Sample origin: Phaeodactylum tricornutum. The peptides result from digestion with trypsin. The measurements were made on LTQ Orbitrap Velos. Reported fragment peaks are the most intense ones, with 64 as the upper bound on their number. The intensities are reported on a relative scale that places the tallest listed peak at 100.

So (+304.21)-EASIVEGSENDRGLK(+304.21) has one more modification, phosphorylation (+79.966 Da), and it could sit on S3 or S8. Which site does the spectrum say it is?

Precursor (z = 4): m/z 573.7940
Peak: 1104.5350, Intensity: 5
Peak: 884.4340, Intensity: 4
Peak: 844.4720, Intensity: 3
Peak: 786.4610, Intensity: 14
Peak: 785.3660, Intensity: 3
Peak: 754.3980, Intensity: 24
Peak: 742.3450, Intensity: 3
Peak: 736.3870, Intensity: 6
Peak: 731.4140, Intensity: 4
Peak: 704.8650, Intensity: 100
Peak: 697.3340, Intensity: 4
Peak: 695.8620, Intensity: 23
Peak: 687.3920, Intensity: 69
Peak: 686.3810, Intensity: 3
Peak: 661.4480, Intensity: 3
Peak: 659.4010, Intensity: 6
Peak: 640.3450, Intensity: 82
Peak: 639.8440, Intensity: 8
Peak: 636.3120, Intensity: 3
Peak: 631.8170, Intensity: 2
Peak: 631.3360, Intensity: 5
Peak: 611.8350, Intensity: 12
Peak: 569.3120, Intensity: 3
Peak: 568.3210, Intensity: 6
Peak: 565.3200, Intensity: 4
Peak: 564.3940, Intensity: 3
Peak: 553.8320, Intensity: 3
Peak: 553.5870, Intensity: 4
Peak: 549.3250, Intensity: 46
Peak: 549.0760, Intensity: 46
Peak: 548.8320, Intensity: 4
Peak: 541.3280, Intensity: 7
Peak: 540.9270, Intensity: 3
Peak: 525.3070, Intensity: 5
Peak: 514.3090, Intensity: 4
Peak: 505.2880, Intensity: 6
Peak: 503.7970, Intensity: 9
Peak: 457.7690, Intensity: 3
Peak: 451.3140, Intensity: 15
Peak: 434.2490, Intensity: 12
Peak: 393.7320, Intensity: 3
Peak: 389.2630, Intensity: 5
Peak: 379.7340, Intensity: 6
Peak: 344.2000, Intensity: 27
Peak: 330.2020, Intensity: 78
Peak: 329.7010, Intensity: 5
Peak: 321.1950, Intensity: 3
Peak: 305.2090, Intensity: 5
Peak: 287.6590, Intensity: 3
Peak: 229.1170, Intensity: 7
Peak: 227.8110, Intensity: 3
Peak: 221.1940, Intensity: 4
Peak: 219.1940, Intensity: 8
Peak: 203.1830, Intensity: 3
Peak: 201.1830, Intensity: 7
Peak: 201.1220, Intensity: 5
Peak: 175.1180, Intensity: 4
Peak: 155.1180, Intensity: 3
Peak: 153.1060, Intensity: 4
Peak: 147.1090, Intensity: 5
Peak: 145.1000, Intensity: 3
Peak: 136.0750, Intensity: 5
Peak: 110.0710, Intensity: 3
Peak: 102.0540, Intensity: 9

The modification sits at S3, so the peptide is (+304.21)-EAS(+79.97)IVEGSENDRGLK(+304.21). The ions y9²⁺ at 640.3450, y10²⁺ at 704.8650 and y11²⁺ at 754.3980 fit S3 and not S8.

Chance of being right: 0.99
Explained peaks:
E immonium 102.0540
int(VE-CO) 201.1220
int(VE) 229.1170
whole tag 305.2090
y4²⁺ 389.2630
b1 434.2490
y1 451.3140
y6²⁺ 503.7970
b2 505.2880
y2 564.3940
y7²⁺ 568.3210
y8²⁺ 611.8350
y9-H2O²⁺ 631.3360
y9²⁺ 640.3450
b4-H3PO4 687.3920
y10-H2O²⁺ 695.8620
y10²⁺ 704.8650
y11²⁺ 754.3980
b4 785.3660
b5-H3PO4 786.4610
b5 884.4340